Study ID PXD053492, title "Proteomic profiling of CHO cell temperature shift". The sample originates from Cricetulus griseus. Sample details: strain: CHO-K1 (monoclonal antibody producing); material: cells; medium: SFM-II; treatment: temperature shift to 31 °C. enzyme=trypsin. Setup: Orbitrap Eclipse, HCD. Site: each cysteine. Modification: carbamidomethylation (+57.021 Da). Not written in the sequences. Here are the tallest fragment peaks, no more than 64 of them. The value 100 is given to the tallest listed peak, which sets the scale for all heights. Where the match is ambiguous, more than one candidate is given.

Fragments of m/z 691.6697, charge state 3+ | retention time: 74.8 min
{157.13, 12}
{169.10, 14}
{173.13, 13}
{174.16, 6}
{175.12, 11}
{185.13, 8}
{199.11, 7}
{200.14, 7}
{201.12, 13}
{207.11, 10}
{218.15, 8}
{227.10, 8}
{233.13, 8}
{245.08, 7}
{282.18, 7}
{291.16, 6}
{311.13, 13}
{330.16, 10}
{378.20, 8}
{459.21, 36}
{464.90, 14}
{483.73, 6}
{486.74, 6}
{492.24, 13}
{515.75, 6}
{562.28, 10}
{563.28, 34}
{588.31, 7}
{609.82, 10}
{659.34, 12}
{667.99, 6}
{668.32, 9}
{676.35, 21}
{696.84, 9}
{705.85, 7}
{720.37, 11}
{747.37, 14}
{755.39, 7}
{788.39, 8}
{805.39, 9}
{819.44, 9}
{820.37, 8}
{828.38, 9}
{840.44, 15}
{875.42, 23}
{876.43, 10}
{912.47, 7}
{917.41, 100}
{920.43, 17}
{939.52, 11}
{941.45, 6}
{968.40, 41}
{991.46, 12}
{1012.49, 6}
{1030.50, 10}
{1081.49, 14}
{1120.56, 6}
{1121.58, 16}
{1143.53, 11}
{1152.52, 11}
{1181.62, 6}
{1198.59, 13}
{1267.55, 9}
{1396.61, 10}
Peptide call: AYLQEAAQPALPEACSTPR
Estimated probability: 0.90
Elemental formula: C89H141N25O30S | Theoretical neutral mass: 2071.9997 Da | Backbone bonds with an ion: 7 of 18 | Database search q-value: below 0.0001 | Precursor neutral mass: 2071.987 Da | Order not shown by the fragments: Y2-A7, P9-A10, E13-P18
What each peak is:
y_1 175.12
y_7 820.37
y_8 917.41
y_8²⁺ 459.21
y_9 1030.50
y_9²⁺ 515.75
y_11 1198.59
y_18³⁺ 667.99
b_7 747.37
b_8 875.42
y_9-H2O 1012.49
a_2 207.11
internal PAL 282.18
y_18³⁺+i 668.32